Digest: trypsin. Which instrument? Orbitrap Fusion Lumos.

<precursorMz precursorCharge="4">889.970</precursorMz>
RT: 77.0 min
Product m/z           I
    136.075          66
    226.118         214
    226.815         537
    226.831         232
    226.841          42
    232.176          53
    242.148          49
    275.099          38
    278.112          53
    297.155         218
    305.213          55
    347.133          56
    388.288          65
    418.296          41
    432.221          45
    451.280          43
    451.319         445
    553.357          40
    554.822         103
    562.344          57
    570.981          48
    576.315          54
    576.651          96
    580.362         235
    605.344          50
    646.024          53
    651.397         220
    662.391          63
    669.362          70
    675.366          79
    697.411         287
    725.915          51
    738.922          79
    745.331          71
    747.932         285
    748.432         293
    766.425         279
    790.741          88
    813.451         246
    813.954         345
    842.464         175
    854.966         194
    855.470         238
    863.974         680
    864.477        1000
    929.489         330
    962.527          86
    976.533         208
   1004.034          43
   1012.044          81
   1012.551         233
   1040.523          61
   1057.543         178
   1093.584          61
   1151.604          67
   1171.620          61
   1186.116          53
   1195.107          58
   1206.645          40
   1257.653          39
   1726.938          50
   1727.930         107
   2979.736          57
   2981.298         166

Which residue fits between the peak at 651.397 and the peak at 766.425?
Observed difference: 115.028. Matching residue: aspartate (D). Residue mass: 115.027.

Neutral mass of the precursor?
3555.851 Da [(m/z − 1.00728) × 4].

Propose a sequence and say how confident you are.
(tmtpro)-GAPRPLPDTLATMTPQAYNSIQYDAEK(tmtpro)
ID confidence: 0.99

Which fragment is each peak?
864.48 b14^2+ M+1, 863.97 b14^2+, 451.32 y1, 813.95 b13^2+ M+1, 929.49 y5, 748.43 b12^2+ M+1, 697.41 b11^2+, 747.93 b12^2+, 766.43 y4, 813.45 b13^2+, 855.47 b14-NH3^2+, 580.36 y2, 651.40 y3, 297.16 internal PQA, 226.12 internal PQ, 976.53 b16^2+, 854.97 b14-H2O^2+, 1057.54 y6, 554.82 b8^2+, 1012.04 b17^2+, 738.92 b12-H2O^2+, 136.08 imm Y, 1093.58 b18^2+, 1040.52 y6-NH3, 562.34 y2-H2O, 305.21 intact tag, 278.11 internal YN, 1726.94 b14, 605.34 b9^2+, 242.15 internal IQ, 1257.65 y8

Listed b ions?
b8, b9, b11, b12, b13, b14, b16, b17 and b18.

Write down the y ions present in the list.
y1, y2, y3, y4, y5, y6 and y8.

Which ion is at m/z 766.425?
m/z 766.425 is y4: the last 4 residues (DAEK), charge 1+.